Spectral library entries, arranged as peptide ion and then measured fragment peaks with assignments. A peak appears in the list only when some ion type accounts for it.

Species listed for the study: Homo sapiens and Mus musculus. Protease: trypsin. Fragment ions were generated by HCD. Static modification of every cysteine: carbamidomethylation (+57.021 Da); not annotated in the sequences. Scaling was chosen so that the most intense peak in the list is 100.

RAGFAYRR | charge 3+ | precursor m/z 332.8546
112.087  35 "R-NH3 immonium", 120.081  91 "F immonium", 136.076  64 "Y immonium", 157.109  10 "y1-H2O",
158.093  18 "y1-NH3", 175.119  100 "y1", 228.146  6 "b2", 257.172  9 "a3",
285.167  62 "b3", 314.196  21 "y2-NH3", 327.179  49 "prec-NH3+++", 385.209  21 "y6++",
404.241  29 "a4", 411.723  5 "b7++", 412.216  16 "y7-NH3++", 415.210  11 "b4-NH3",
420.728  85 "y7++", 432.236  48 "b4", 475.279  12 "a5", 477.257  45 "y3-NH3",
486.244  8 "b5-NH3", 503.274  18 "b5", 548.295  32 "y4-NH3", 638.345  7 "a6",
666.338  12 "b6", 752.386  7 "y6-NH3", 823.421  7 "y7-NH3"
Reliability: 0.99

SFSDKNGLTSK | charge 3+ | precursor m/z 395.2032
120.081  62 "F immonium", 129.102  50 "y1-H2O", 130.087  11 "y1-NH3", 147.113  20 "y1",
175.072  4 "internal SD-CO", 203.067  4 "internal SD", 207.113  100 "a2", 216.134  5 "y2-H2O",
234.145  14 "y2", 235.108  8 "b2", 244.129  2 "internal DK", 285.156  3 "internal NGL",
335.192  13 "y3", 365.709  4 "y7-NH3++", 374.223  9 "y7++", 386.203  2 "internal NGLT",
431.735  5 "y8++", 445.205  1 "internal SDKN", 448.279  1 "y4", 466.251  4 "y9-H2O++",
466.741  6 "y9-NH3++", 475.251  14 "y9++", 505.299  9 "y5", 601.333  2 "y6-H2O",
602.317  3 "y6-NH3", 619.343  16 "y6", 730.417  1 "y7-NH3", 747.435  4 "y7",
862.468  2 "y8"
Reliability: 0.99